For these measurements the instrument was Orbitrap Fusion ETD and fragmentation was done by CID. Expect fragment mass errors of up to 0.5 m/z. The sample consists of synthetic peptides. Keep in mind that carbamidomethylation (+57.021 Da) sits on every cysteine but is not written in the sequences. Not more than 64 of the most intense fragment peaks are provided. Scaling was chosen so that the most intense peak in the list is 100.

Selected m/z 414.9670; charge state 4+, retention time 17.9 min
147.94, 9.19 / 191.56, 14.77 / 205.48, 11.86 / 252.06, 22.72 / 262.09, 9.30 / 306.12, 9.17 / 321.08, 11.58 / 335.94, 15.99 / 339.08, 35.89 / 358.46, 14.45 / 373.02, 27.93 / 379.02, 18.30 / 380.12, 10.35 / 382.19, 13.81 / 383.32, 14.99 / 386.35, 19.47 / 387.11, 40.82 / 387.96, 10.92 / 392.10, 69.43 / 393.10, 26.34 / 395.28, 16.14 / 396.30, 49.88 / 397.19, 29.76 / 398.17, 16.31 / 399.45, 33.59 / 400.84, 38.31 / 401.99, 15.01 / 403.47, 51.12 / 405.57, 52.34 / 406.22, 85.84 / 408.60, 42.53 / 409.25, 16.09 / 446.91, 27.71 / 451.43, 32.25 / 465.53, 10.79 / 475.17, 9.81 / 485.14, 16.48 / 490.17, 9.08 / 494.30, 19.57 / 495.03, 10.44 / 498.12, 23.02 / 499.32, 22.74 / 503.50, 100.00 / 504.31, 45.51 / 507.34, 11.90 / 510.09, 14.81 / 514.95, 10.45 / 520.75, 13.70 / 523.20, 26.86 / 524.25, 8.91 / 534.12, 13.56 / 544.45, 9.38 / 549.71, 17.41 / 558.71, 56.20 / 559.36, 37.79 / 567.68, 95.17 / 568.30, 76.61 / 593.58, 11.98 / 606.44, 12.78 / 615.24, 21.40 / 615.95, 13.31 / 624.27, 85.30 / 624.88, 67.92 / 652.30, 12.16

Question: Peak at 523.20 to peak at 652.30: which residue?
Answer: Gap of 129.10 observed, consistent with residue mass 129.04 for glutamate (E).

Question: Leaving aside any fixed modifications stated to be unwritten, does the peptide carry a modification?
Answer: None.

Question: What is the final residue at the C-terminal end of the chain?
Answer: It is glutamate (E).

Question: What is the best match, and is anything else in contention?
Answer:
  HNSALEIHKAIHTGE, probability 0.99

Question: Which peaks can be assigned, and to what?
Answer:
147.94	y(1)
252.06	b(2)
306.12	y(3)
321.08	b(3)-H2O
339.08	b(3)
383.32	b(7)++
446.91	y(8)++
451.43	b(12)+++ or b(8)++
503.50	y(9)++
523.20	b(5)
524.25	b(5) M+1
567.68	y(10)++
624.27	y(11)++
652.30	b(6)